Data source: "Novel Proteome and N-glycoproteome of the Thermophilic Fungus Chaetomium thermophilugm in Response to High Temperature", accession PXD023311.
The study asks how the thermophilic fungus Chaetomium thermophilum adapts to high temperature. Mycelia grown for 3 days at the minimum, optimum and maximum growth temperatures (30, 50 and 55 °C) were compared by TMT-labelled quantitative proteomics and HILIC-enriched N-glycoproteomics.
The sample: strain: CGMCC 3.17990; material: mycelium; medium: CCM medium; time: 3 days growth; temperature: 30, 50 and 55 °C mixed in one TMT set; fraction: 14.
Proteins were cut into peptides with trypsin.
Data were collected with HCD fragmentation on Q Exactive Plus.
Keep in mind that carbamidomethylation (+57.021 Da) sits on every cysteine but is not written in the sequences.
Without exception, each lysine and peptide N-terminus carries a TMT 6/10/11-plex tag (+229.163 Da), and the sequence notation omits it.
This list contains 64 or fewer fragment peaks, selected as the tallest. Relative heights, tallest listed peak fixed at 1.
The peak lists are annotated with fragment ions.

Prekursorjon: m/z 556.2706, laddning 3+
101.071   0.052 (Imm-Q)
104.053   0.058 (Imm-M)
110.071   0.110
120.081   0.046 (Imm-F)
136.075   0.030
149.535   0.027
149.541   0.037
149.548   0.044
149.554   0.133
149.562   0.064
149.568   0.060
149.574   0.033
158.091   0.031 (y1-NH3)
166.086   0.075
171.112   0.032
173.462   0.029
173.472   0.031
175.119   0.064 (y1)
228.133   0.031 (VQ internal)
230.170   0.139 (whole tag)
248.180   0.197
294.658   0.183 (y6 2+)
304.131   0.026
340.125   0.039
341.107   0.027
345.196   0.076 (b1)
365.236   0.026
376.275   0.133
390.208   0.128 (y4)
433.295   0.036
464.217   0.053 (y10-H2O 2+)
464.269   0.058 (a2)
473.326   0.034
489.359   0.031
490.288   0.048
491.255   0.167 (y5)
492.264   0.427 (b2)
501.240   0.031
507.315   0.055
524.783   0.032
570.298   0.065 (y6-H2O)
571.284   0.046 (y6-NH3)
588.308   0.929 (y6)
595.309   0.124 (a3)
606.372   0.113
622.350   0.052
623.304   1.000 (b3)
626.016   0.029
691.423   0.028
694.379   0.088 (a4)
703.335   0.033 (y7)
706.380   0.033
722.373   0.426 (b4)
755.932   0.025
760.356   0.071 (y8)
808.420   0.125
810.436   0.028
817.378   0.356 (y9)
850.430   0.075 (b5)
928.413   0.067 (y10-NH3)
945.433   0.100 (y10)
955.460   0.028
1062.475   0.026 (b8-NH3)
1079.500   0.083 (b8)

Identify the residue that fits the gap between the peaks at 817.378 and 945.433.
The peaks are 128.055 apart, matching glutamine (Q) with residue mass 128.059.

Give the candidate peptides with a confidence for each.
DFMVQGGDPTGTGR
Estimated probability: 99%
Other contenders: -

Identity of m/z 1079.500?
You are looking at b8 at m/z 1079.500, which corresponds to the first 8 residues (DFMVQGGD), charge 1+.